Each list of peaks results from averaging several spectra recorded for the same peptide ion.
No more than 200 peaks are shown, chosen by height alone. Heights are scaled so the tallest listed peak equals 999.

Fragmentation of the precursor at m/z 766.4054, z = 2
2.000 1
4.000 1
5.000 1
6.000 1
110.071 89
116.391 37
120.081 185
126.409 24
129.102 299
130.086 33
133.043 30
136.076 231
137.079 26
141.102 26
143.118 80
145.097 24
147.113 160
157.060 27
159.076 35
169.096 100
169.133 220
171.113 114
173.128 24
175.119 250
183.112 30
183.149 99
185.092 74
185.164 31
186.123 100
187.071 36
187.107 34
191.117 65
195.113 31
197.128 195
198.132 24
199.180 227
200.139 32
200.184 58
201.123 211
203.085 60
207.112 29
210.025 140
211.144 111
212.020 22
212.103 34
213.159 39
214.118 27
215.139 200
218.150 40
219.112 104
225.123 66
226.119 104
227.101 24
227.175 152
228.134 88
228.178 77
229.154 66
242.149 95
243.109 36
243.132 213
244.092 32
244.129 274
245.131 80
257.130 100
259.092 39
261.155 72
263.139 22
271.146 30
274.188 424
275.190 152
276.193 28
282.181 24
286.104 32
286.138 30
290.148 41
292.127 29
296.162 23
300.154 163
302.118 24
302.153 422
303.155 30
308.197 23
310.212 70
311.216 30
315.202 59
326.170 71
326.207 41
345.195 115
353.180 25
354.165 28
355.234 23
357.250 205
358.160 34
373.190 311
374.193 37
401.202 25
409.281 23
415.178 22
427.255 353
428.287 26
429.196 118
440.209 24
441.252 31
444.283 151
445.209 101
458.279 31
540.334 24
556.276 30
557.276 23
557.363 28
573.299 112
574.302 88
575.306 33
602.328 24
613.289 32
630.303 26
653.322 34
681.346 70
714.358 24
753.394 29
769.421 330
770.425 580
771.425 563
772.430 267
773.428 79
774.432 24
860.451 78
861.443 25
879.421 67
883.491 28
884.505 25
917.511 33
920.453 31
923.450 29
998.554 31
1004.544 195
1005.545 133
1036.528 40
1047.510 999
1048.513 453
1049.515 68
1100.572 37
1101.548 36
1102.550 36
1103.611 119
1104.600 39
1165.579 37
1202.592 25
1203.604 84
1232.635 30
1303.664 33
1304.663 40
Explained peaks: y1+ 147.113, y3+ 357.250, y4+ 444.283, y5+ 557.363, y9+ 917.511, y10+ 1004.544, y11+ 1103.611, b2+ 187.071, b3+ 300.154, b4+ 429.196, y1-H2O+ 129.102, y1-NH3+ 130.086, y4-NH3+ 427.255, y5-NH3+ 540.334, a2+ 159.076, a4+ 401.202, y10+ isotope 1005.545, y11+ isotope 1104.600
Proposed peptide: ADIEVSTCGVISPLK, probability 0.90
Theoretical neutral mass: 1530.7963 Da; Matched intensity: 15%; Protein match: S-adenosylmethionine decarboxylase proenzyme (speD, P0A7F6)

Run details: Species of origin: Escherichia coli. The spectra were recorded with HCD fragmentation.